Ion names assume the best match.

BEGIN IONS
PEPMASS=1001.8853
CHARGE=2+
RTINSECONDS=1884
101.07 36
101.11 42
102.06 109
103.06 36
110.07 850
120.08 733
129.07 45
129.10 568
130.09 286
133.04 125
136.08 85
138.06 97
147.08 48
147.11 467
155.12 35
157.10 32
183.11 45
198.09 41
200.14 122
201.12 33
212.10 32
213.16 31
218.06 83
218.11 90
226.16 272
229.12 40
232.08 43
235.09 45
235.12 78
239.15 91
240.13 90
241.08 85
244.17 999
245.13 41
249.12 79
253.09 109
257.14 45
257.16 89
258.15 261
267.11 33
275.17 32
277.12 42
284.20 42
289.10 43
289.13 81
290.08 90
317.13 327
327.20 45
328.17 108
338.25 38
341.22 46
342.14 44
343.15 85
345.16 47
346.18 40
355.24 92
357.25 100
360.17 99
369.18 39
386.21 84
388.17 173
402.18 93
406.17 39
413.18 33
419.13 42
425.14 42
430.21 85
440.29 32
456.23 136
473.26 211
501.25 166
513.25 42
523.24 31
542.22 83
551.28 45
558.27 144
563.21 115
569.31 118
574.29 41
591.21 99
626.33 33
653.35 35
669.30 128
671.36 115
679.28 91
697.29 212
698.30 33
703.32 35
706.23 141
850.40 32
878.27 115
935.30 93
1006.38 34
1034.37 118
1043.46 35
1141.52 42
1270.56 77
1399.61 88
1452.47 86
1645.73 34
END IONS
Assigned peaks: 147.11 -> y1, 275.17 -> y2, 551.28 -> y4, 591.21 -> b4, 706.23 -> b5, 878.27 -> b7, 935.30 -> b8, 1034.37 -> b9, 1452.47 -> b12, 129.10 -> y1-H2O, 130.09 -> y1-NH3, 257.16 -> y2-H2O, 258.15 -> y2-NH3, 386.21 -> y3-H2O, 563.21 -> a4, 317.13 -> int GVC[+57.0215], 425.14 -> int HDGD, 101.07 -> immonium Q, 101.11 -> immonium K, 102.06 -> immonium E, 110.07 -> immonium H, 120.08 -> immonium F, 133.04 -> immonium C(cam), 136.08 -> immonium Y
Top hit: C[+39.9949]YFHDGDGVC[+57.0215]EEFEQK (70%)
Neutral mass: 2001.756 Da

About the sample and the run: Origin (species): Homo sapiens. Digested with trypsin. Spectra were recorded on Q Exactive using HCD fragmentation.